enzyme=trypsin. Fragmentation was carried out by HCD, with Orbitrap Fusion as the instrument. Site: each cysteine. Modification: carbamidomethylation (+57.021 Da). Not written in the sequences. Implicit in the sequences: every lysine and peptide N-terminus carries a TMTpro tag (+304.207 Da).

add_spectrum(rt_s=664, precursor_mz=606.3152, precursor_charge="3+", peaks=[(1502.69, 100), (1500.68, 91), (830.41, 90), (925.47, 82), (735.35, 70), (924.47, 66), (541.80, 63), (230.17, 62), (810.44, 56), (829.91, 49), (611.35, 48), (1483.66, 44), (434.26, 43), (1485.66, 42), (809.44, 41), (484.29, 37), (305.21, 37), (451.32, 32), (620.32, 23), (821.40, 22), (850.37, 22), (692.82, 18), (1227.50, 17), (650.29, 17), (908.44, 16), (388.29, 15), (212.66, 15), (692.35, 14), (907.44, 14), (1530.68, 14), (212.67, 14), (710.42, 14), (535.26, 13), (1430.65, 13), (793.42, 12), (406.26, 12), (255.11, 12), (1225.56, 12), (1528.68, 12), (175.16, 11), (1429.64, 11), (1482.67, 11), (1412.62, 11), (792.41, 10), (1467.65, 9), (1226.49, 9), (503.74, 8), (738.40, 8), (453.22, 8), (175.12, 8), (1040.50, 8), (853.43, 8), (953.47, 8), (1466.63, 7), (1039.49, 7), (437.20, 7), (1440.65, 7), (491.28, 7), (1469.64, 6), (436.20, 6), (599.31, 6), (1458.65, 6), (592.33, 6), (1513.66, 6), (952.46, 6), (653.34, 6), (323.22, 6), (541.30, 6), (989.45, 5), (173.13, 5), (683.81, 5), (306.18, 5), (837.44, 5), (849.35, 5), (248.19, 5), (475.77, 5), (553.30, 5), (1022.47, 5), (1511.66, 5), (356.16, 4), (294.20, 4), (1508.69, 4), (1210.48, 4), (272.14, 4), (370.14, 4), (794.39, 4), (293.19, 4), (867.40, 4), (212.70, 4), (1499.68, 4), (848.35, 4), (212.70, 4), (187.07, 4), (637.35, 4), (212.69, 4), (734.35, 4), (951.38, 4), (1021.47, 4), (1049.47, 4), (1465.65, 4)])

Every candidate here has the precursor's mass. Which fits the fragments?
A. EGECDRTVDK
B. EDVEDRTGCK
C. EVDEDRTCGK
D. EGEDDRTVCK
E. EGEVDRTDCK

D = EGEDDRTVCK. For the b and y ions, the match counts are 7 for A, 6 for B, 4 for C, 15 for D and 9 for E.

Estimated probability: 99%
Marked peaks: {"305.21": "tag ion", "306.18": "y2++", "406.26": "a1", "434.26": "b1", "451.32": "y1", "475.77": "y5-NH3++", "484.29": "y5++", "491.28": "b2", "503.74": "b6++", "541.80": "y6++", "592.33": "a3", "599.31": "y7++", "611.35": "y2", "620.32": "b3", "683.81": "b9++", "692.35": "y9++", "710.42": "y3", "735.35": "b4", "850.37": "b5", "989.45": "b6-NH3"}